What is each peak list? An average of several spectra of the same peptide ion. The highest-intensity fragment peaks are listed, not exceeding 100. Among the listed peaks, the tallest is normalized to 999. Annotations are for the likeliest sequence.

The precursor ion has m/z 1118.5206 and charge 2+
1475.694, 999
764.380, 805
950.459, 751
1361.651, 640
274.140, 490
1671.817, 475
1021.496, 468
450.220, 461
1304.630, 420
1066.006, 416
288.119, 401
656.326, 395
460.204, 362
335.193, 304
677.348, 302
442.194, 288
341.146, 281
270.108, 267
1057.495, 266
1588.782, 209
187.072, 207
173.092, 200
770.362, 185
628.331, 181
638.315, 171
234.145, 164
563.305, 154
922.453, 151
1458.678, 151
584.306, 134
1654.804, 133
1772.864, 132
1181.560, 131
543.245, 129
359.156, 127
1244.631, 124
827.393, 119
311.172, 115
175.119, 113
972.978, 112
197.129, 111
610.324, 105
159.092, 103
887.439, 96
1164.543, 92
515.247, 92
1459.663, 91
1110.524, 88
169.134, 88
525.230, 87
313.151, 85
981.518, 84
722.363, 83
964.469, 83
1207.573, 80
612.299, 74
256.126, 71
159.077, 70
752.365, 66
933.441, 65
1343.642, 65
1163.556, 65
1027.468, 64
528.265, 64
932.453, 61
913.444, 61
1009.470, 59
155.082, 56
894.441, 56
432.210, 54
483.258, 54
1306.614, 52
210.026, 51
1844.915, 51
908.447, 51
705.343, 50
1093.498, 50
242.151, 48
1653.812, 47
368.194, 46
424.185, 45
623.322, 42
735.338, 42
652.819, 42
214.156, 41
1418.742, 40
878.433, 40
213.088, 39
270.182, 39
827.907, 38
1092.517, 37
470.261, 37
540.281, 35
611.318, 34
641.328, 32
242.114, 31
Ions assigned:
- 234.145: y2 +SK
- 335.193: y3 +T
- 450.220: y4 +D
- 563.305: y5 +I
- 677.348: y6 +N
- 764.380: y7 +S
- 950.459: y8 +W
- 1021.496: y9 +A
- 1207.573: y10 +W
- 1304.630: y11 +P
- 652.819: y11 2+
- 1361.651: y12 +G
- 1475.694: y13 +N
- 1588.782: y14 +I
- 187.072: b2 +GE
- 288.119: b3 +T
- 359.156: b4 +A
- 432.210: y4-H2O
- 932.453: y8-H2O
- 933.441: y8-NH3
- 1343.642: y12-H2O
- 1458.678: y13-NH3
- 270.108: b3-H2O
- 341.146: b4-H2O
- 159.077: a2
- 155.082: int(GP)
- 173.092: int(TA)
- 159.092: imm W
- 1459.663: y13-NH3 13C
Possible identities:
1) GETAMT[+57.0215]INGPWAWSNIDTSK: 99%
Modifications: carbamidomethylation on T6
Theoretical neutral mass: 2235.0266 Da
Protein: Maltose/maltodextrin-binding periplasmic protein (malE, P0AEX9)
Residues: 246-265
Taxon: Escherichia coli
Residues the ladder does not order: G1-E2, M5-T6, S19-K20

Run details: Origin (species): Escherichia coli. How were the ions fragmented? By HCD.